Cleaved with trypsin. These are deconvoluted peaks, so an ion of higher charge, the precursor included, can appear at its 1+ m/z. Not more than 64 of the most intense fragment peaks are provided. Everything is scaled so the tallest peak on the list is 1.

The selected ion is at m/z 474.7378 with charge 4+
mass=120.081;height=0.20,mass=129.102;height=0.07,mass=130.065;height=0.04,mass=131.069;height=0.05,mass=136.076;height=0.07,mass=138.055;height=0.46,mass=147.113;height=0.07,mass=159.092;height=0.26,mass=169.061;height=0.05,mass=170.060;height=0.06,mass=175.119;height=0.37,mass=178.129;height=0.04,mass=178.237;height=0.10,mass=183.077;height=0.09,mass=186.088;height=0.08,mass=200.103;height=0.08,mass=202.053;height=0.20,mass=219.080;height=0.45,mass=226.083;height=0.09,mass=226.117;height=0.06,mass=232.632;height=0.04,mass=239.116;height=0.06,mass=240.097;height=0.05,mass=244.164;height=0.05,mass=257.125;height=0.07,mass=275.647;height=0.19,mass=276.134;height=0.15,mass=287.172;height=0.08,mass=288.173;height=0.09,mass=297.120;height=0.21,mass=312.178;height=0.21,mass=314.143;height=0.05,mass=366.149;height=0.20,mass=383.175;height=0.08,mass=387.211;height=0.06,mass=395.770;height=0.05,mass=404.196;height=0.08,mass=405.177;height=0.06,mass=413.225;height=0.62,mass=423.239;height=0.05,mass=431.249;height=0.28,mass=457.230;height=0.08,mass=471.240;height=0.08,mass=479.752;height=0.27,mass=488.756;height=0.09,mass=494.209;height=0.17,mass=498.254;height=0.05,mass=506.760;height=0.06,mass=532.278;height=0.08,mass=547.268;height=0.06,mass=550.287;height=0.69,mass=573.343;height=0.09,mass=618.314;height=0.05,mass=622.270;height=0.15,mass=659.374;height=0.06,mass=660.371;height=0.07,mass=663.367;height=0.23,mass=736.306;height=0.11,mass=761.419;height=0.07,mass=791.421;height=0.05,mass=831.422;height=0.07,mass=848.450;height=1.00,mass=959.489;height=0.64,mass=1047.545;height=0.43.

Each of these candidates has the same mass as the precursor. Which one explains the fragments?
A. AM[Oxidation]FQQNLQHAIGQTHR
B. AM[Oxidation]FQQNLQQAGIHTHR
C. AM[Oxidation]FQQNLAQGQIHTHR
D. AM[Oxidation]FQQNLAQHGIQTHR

Choice C, AM[Oxidation]FQQNLAQGQIHTHR. b and y ions matched to peaks: 10 for A, 13 for B, 15 for C and 11 for D.

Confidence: almost certain
Fragment ions:
m/z 175.119: y1
m/z 312.178: y2
m/z 413.225: y3
m/z 550.287: y4
m/z 275.647: y4++
m/z 663.367: y5
m/z 791.421: y6
m/z 848.450: y7
m/z 488.756: y8++
m/z 1047.545: y9
m/z 219.080: b2
m/z 366.149: b3
m/z 494.209: b4
m/z 622.270: b5
m/z 736.306: b6
m/z 532.278: y4-H2O
m/z 387.211: y6-H2O++
m/z 831.422: y7-NH3
m/z 959.489: y8-NH3
m/z 479.752: y8-H2O++
m/z 186.088: int QG
m/z 200.103: int AQ
m/z 239.116: int HT
m/z 257.125: int QQ
m/z 276.134: int FQ
m/z 404.196: int FQQ
m/z 120.081: imm. F